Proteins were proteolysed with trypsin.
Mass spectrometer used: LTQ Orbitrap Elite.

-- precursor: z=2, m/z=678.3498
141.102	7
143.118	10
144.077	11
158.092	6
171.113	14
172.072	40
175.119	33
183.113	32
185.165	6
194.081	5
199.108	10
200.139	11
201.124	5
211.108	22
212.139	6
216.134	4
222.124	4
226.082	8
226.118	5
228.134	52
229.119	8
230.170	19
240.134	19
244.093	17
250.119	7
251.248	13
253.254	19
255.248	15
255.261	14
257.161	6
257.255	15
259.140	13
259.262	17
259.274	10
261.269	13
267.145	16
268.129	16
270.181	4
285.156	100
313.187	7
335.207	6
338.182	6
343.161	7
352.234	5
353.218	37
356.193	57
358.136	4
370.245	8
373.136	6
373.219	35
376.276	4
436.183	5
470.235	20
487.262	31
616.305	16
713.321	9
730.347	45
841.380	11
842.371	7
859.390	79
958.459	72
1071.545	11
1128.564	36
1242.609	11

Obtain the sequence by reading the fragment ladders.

The precursor at m/z 678.3498 with charge 2+ has a neutral mass of 1354.685 Da.

y ions in order from the C-terminus, measured from water plus a proton (19.018):
y1 175.119: +156.101 = R
y3 373.219: +198.100 = tentatively P + T, order unknown
y4 487.262: +114.043 = N
y5 616.305: +129.043 = E
y6 730.347: +114.042 = N
y7 859.390: +129.043 = E
y8 958.459: +99.069 = V
y9 1071.545: +113.086 = L/I
y10 1128.564: +57.019 = G
y11 1242.609: +114.045 = N
Remainder from the last y ion to MH+: 113.08 = L/I

b-ion series, N-terminus onward, starting at 1.007 (a proton):
b2 228.134: +227.127 = tentatively A + R, or L/I + N, or Q + V, order unknown
b3 285.156: +57.022 = G

Sequence with mass gaps: LNGLVENEN[198.100]R. I and L are not distinguished.

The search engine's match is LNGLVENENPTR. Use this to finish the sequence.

198.100: PT, 198.100 by calculation
Peptide mass: 1354.684 Da (calculated).

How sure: 99%
Peak labels:
285.156 b3
859.390 y7
958.459 y8
356.193 y3-NH3
228.134 b2
730.347 y6
172.072 internal NG
1128.564 y10
373.219 y3
175.119 y1
487.262 y4
211.108 b2-NH3
470.235 y4-NH3
244.093 internal EN
616.305 y5
268.129 b3-NH3
267.145 b3-H2O
171.113 internal GL
259.140 y2-NH3
1242.609 y11
144.077 internal NG-CO
1071.545 y9
841.380 y7-H2O
200.139 a2
143.118 internal GL-CO
199.108 internal PT
713.321 y6-NH3
226.082 internal EN-H2O
229.119 internal VE
842.371 y7-NH3
343.161 internal VEN
257.161 a3
158.092 y1-NH3
373.136 internal ENE
201.124 internal VE-CO
270.181 internal GLV
358.136 internal NEN